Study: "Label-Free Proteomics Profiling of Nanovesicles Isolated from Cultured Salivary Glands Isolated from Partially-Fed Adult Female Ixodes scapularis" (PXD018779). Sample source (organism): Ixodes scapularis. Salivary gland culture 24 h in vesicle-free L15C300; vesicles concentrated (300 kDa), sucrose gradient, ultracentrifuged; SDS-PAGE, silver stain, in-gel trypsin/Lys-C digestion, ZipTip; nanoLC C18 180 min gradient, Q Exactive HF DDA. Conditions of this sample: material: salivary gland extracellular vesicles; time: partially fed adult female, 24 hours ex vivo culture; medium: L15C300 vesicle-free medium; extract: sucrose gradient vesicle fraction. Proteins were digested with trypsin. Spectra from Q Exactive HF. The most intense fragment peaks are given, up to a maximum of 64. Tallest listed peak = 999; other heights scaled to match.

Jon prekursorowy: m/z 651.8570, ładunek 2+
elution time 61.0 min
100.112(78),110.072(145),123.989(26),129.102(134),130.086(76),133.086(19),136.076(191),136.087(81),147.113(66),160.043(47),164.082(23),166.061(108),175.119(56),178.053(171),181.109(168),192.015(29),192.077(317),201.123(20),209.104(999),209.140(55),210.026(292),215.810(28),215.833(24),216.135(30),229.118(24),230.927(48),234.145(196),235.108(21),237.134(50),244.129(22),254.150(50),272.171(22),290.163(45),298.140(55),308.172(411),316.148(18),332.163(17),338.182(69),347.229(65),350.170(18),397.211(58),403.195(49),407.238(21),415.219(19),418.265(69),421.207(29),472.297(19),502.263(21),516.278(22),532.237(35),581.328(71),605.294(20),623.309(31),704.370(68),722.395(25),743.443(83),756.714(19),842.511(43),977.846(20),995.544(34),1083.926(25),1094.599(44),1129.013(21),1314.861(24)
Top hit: AHVVESVYAISK - 99%
Monoisotopic mass: 1301.6980 Da | Backbone bonds with an ion: 9 of 11 | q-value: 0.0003 | Measured neutral mass: 1301.699 Da
What each peak is:
mz,ion
110.072,imm. H
129.102,y1-H2O
130.086,y1-NH3
136.076,imm. Y
147.113,y1
181.109,a2
201.123,IS internal
209.104,b2
209.140,HV-CO internal
216.135,y2-H2O
229.118,VE internal
234.145,y2
235.108,YA internal
237.134,HV internal
290.163,b3-H2O
298.140,VES-H2O internal
308.172,b3
316.148,VES internal
332.163,SVY-H2O internal
347.229,y3
350.170,SVY internal
407.238,b4
415.219,VVES internal
418.265,y4
421.207,SVYA internal
581.328,y5
605.294,b6-H2O
623.309,b6
704.370,b7-H2O
995.544,y9
1094.599,y10